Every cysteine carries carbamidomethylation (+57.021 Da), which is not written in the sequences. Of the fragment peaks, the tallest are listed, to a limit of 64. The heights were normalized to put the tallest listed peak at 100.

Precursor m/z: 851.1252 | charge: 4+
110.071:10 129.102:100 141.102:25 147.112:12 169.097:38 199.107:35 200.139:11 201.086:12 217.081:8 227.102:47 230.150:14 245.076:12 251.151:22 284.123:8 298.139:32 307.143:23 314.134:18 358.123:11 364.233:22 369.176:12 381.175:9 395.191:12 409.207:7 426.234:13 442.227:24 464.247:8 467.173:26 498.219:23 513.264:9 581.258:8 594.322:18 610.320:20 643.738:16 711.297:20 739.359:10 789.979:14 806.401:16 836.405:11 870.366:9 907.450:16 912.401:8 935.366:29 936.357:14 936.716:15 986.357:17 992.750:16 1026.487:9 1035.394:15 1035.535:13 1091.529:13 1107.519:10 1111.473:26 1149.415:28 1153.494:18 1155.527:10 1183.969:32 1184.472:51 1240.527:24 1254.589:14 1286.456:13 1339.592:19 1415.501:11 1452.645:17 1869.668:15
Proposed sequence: KAPEPAPDTKPAEAEPVEEEHYCDMLCCK, probability 0.99
Modifications: only the fixed ones
Formula: C143H221N37O51S4
Calculated mass: 3400.4720 Da
Explained intensity: 56%
Protein match: Cyclic nucleotide-gated channel beta-1 (CNGB1, Q14028)
Precursor neutral mass: 3400.472 Da
Residues the ladder does not order: K1-A2, P3-E4, P5-A6, P7-D8, P11-E13, A14-E15, P16-E19, C23-D24, M25-L26
Peaks accounted for:
- 110.071: Imm-H
- 129.102: y1-H2O
- 147.112: y1
- 200.139: b2
- 284.123: internal-APD
- 298.139: internal-APE
- 307.143: y2
- 314.134: internal-PDT
- 369.176: internal-PAEA
- 381.175: internal-PAPD
- 395.191: b8-NH3 2+
- 409.207: b4-NH3
- 426.234: b4
- 442.227: internal-PDTK
- 467.173: y3
- 498.219: internal-PAEAE
- 594.322: b6
- 610.320: internal-PAPDTK
- 643.738: y9 2+
- 711.297: y5
- 806.401: b8
- 907.450: b9
- 935.366: y14 2+
- 936.716: y23 3+
- 986.357: y7
- 992.750: y25 3+
- 1035.394: y16 2+
- 1035.535: b10
- 1149.415: y8
- 1183.969: y19 2+
- 1184.472: y19 2+ isotope
- 1415.501: y10

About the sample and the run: Source organism: Homo sapiens. The sample: clinical group: histologically normal; time: adult; material: retina; extract: basic reversed-phase peptide fractionation; method: basic reversed-phase fractionation, LTQ Orbitrap Elite; fraction: 19. Digestion of the proteins employed trypsin. Ion dissociation was performed by HCD.